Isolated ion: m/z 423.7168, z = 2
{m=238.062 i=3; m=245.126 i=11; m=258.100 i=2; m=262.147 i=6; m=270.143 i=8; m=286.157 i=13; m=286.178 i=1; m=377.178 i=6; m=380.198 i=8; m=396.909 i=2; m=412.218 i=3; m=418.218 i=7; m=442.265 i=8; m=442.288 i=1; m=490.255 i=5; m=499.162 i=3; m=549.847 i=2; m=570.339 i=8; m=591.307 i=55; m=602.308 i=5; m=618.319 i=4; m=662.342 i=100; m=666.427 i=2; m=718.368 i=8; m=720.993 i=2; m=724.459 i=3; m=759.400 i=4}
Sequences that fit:
1. SPAMERR 65%
2. something else 35%
Neutral mass: 845.419 Da
Annotation: 591.307 (y4); 662.342 (y5); 759.400 (y6); 380.198 (y6^2)

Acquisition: The sample originates from Bos taurus. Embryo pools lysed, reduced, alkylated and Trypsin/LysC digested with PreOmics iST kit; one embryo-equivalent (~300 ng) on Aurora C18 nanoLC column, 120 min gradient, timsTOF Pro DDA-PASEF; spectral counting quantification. Enzyme: trypsin. Instrument | timsTOF Pro.